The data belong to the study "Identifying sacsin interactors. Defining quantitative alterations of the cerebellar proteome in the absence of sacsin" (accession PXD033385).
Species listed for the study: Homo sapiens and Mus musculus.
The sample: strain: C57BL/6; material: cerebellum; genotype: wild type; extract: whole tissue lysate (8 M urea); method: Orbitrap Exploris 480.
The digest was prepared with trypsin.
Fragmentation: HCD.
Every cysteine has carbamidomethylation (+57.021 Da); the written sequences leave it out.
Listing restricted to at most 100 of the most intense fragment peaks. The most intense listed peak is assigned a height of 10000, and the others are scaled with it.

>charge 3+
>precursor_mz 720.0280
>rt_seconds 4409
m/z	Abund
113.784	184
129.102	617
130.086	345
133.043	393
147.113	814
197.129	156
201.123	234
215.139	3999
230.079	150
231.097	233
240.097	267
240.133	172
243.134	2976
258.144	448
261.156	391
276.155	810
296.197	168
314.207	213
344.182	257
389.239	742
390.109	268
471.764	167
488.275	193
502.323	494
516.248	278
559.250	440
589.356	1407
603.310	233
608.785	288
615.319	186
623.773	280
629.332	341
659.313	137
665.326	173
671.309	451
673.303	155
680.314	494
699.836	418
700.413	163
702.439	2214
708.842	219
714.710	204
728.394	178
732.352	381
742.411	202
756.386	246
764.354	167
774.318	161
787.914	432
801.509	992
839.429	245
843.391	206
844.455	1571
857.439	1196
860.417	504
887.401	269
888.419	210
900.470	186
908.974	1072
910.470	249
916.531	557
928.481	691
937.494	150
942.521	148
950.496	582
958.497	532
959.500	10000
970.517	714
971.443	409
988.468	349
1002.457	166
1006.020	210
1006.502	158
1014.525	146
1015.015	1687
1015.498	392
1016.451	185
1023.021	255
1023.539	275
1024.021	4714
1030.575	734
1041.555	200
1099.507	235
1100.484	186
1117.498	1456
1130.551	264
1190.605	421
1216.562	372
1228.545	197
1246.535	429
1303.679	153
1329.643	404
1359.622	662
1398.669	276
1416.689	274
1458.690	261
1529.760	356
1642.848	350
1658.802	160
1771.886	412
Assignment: TPM[+15.9949]GIILDALEQQEDNINK
How sure: 99%
Alternatives: -
Modifications: oxidation on M3
Molecular formula: C91H152N24O34S
Theoretical neutral mass: 2157.0623 Da
Share of listed intensity explained: 20%
Backbone bonds with an ion: 13 of 18
Neutral mass: 2157.062 Da
Order not shown by the fragments: T1-I5, N16-I17
Ions assigned: y1-H2O+ 129.102, y1-NH3+ 130.086, y1+ 147.113, y2+ 261.156, y4+ 488.275, b5+ 516.248, y9++ 559.250, y5+ 603.310, b6+ 629.332, y12-H2O++ 699.836, y12++ 708.842, y6+ 732.352, b7+ 742.411, b8-H2O+ 839.429, y7-NH3+ 843.391, b8+ 857.439, y7+ 860.417, b9-H2O+ 910.470, b9+ 928.481, y8-NH3+ 971.443, y8+ 988.468, b10-H2O+ 1023.539, b10+ 1041.555, y9-H2O+ 1099.507, y9-NH3+ 1100.484, y9+ 1117.498, y12-H2O+ 1398.669, y13+ 1529.760, y14+ 1642.848
Looks chimeric with: IETELRDICNDVLSLLEK/3 at m/z 720.71, with b2+ 243.134, y2+ 276.155, b3+ 344.182, y3+ 389.239, y4+ 502.323, y5+ 589.356, y6+ 702.439, y7+ 801.509, y8+ 916.531, b8+ 970.517, y9+ 1030.575, b9+ 1130.551, y10+ 1190.605, b11+ 1359.622, b12+ 1458.690, b14+ 1658.802, b15+ 1771.886